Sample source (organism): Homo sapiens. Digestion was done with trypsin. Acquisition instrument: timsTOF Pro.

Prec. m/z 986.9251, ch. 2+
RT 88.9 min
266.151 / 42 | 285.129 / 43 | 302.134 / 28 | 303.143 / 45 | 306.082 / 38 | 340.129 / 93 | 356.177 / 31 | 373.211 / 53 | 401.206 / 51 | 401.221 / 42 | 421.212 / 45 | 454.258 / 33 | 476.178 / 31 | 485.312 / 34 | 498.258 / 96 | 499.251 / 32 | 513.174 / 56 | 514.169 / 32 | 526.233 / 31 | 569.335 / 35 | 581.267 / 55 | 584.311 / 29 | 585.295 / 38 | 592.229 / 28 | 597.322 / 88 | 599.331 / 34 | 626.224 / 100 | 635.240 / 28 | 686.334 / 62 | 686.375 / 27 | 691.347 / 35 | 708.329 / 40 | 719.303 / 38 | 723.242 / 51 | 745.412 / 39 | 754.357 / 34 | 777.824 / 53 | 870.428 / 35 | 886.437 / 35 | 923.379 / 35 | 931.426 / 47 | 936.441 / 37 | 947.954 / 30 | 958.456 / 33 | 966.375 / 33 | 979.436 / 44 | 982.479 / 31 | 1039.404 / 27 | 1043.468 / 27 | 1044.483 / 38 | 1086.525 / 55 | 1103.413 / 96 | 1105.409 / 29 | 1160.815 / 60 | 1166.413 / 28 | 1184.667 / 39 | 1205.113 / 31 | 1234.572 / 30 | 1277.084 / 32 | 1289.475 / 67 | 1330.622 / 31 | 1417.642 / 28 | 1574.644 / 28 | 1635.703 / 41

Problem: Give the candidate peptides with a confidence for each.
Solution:
1. ATEVPVSWESFNNGDC[Propionamide]F (confidence 0.99)

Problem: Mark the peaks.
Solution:
ion	m/z
b_3+	302.134
y_2+	340.129
a_4+	373.211
b_4+	401.206
b_5+	498.258
b_6+	597.322
y_5+	626.224
y_6-NH3+	723.242
b_8+	870.428
b_10+	1086.525
y_9+	1103.413
y_10+	1289.475

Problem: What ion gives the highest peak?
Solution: Assignment for m/z 626.224: y_5+, i.e. the last 5 residues (NGDCF), charge 1+.

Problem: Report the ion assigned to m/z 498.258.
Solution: mz=498.258; ion=b_5+; description=the first 5 residues (ATEVP), charge 1+

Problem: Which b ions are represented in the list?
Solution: b3, b4, b5, b6, b8 and b10.